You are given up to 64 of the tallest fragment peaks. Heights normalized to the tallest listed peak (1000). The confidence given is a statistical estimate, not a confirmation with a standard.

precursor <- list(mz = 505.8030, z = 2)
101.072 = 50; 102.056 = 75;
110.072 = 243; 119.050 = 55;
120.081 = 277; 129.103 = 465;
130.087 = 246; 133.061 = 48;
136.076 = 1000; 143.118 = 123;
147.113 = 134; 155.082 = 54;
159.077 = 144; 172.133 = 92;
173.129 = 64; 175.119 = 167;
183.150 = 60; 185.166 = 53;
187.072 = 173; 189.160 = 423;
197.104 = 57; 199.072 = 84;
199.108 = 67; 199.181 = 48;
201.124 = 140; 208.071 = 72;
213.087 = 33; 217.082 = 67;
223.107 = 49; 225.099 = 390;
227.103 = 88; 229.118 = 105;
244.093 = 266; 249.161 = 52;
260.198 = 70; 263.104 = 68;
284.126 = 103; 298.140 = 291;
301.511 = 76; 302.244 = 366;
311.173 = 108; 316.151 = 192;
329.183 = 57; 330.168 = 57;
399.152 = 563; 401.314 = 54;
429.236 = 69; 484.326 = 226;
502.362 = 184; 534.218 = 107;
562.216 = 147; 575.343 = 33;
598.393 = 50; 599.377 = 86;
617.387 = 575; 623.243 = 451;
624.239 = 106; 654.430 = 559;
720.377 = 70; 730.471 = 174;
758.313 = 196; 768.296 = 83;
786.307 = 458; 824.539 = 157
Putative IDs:
- DAGIGLPVLR, 99%
Matched intensity: 15%; Bonds covered: 5 of 9; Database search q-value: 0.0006; Taxon: Gallus gallus; Residues whose order the peaks leave open: D1-A2, G5-L6, P7-L9
Labelled peaks:
159.077	a2
175.119	y1
187.072	b2
244.093	b3
484.326	y4
654.430	y6
824.539	y8

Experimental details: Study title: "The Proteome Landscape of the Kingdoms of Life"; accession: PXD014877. Sample conditions: organism: Gallus gallus; fraction: high-pH fraction 7. The enzyme used for digestion was trypsin. The measurements used Q Exactive as the mass spectrometer and HCD for fragmentation.